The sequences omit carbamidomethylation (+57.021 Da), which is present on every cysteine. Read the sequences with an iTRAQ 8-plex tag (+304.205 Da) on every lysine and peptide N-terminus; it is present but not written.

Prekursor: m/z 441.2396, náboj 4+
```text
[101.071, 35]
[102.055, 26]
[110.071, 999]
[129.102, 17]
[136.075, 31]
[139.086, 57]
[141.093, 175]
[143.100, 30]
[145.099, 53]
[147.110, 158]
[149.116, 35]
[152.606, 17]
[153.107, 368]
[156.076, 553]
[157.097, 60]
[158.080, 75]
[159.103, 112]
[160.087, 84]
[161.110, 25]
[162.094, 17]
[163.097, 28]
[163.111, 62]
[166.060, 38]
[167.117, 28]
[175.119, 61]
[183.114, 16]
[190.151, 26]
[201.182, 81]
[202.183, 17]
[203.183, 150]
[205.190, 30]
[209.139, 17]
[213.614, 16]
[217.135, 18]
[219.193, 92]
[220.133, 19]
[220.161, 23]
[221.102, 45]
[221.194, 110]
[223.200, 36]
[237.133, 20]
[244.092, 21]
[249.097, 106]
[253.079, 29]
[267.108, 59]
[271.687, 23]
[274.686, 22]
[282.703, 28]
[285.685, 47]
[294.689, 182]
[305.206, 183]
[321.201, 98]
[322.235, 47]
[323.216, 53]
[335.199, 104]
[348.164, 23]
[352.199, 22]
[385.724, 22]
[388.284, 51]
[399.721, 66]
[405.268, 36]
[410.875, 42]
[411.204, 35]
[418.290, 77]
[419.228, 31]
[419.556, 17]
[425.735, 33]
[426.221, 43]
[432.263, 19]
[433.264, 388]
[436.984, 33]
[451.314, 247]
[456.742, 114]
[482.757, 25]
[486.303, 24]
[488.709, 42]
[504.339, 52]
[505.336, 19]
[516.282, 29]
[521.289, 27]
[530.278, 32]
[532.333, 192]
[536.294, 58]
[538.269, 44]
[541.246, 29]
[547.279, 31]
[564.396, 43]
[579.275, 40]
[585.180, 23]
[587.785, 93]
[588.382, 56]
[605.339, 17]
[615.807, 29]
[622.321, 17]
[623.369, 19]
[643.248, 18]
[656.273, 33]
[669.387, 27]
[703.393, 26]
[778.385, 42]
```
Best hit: QVHENFDKH [almost certain, 99%]
Calculated monoisotopic mass: 1760.9419 Da
Bond coverage: 8 of 8
Protein's organism: Penaeus vannamei
Order not shown by the fragments: none
Annotated peaks:
immonium H 110.071
y1 156.076
b1 433.264
b2 532.333
y2 2+ 294.689
b5 2+ 456.742
internal-HE-H2O 249.097
b3 2+ 335.199
b7 2+ 587.785
b4 2+ 399.721
internal-HE 267.108
b8 3+ 536.294
y2 588.382
a2 504.339
y6-H2O 2+ 538.269
y7 3+ 410.875
b7-NH3 2+ 579.275
a1 405.268
immonium Q 101.071
y4 2+ 425.735
p-NH3 4+ 436.984
b6 2+ 530.278
y6 2+ 547.279
y7 2+ 615.807
b3 669.387
y3 703.393
immonium E 102.055
y5 2+ 482.757
y3 2+ 352.199
internal-EN 244.092
internal-VH 237.133
internal-VH-CO 209.139

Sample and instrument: The sample was prepared from Penaeus vannamei. Recorded for this sample: material: hepatopancreas; treatment: white spot syndrome virus infection; time: 12 h post infection. The protein sample was treated with trypsin for digestion. The mass spectrometer was Q Exactive HF.